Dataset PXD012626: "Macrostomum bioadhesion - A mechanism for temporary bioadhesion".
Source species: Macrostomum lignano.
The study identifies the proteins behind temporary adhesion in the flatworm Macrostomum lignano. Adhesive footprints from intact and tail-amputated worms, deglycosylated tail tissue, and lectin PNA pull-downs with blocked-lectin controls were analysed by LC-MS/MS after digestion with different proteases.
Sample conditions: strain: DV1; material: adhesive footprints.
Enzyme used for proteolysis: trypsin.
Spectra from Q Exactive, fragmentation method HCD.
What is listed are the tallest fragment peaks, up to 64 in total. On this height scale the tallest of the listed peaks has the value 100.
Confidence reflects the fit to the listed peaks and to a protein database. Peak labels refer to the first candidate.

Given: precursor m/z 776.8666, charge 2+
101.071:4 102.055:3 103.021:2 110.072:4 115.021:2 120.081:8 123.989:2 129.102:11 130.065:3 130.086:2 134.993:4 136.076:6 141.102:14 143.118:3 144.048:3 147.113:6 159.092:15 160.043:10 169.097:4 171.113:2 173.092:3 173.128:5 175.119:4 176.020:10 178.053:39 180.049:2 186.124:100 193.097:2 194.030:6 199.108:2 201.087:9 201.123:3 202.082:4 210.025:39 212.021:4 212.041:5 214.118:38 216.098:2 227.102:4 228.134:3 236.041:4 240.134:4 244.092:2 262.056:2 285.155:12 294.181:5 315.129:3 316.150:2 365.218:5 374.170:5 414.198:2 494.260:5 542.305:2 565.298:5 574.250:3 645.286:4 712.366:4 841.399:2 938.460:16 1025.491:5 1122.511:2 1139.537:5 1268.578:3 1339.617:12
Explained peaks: {"147.113": "y1", "294.181": "y2", "365.218": "y3", "494.260": "y4", "565.298": "y5", "712.366": "y6", "938.460": "y8", "1025.491": "y9", "1139.537": "y10", "1268.578": "y11", "1339.617": "y12", "214.118": "b2", "285.155": "b3", "414.198": "b4", "129.102": "y1-H2O", "130.086": "y1-NH3", "1122.511": "y10-NH3", "186.124": "a2", "143.118": "internal VA-CO", "171.113": "internal VA", "173.092": "internal AE-CO", "199.108": "internal PE-CO", "201.087": "internal AE", "202.082": "internal NS", "216.098": "internal EN-CO", "227.102": "internal PE", "244.092": "internal EN", "315.129": "internal AEN", "374.170": "internal PEF", "574.250": "internal PEFAE", "645.286": "internal PEFAEA", "102.055": "Imm-E", "120.081": "Imm-F"}
Match: (+57.02)-GVAENSPEFAEAFK (0.75) / something unlisted (0.25)
Neutral mass: 1551.719 Da